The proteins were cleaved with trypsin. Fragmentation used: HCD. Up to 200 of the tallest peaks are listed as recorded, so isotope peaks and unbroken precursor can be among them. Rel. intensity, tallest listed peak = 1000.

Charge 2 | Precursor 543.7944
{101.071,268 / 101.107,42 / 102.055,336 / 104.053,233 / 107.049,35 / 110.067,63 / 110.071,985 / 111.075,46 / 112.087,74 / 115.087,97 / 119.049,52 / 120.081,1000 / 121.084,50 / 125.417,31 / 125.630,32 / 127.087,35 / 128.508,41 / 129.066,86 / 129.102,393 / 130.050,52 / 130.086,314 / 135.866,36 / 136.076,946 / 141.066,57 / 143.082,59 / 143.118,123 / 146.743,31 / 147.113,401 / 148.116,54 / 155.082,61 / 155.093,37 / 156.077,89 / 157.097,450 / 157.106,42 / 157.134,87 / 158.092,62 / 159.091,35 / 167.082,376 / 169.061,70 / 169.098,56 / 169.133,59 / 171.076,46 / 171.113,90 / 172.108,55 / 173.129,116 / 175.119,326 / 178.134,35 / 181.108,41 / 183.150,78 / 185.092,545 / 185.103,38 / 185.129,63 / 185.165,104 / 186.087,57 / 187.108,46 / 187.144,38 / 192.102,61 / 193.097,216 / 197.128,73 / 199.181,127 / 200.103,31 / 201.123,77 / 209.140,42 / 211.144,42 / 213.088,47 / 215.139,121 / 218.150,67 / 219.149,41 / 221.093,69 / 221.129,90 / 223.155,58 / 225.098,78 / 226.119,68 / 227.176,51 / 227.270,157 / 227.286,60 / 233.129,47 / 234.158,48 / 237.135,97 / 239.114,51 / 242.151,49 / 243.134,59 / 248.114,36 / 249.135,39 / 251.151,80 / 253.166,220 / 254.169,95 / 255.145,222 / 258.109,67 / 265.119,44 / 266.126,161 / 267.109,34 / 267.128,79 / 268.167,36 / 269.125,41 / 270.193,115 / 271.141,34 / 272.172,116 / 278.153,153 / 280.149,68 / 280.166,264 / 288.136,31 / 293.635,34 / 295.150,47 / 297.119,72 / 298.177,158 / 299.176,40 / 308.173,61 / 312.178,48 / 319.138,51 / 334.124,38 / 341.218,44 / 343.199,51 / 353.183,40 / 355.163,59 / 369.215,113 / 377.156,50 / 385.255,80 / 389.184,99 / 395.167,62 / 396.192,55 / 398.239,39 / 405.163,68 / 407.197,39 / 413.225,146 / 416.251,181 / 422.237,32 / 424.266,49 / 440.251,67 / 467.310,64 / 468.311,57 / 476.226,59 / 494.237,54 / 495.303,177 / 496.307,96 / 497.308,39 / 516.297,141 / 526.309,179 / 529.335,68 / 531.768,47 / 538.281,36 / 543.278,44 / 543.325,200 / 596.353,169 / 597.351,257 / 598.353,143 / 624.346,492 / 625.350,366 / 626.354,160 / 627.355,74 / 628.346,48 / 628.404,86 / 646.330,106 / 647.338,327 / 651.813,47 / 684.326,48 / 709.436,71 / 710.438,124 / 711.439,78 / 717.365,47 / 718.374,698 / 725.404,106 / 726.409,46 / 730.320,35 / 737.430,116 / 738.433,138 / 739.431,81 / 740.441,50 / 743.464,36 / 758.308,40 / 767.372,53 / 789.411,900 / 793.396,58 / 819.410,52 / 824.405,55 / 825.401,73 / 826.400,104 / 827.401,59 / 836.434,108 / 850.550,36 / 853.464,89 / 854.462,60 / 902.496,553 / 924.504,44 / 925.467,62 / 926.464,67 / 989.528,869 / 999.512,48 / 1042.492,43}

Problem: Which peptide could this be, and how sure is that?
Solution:
  PSLAAMMLPR (confidence 99%)

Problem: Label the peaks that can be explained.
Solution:
mz,ion
789.41,y7
989.53,y9
718.37,y6
902.50,y8
185.09,b2
157.10,a2
167.08,b2-H2O
647.34,y5
175.12,y1
280.17,b3-H2O
104.05,imm. M
255.15,y2-NH3
298.18,b3
516.30,y4
272.17,y2
369.22,b4
385.26,y3
112.09,imm. R-NH3
405.16,internal-AAMM
440.25,b5
158.09,y1-NH3
343.20,internal-SLAA
684.33,b7-H2O
341.22,a4
334.12,internal-AMM
422.24,b5-H2O

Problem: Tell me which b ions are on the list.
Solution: b2, b3, b4 and b5.

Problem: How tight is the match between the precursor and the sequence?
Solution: +1.6 ppm, based on a calculated m/z of 543.7936.

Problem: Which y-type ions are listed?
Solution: y1, y2, y3, y4, y5, y6, y7, y8 and y9.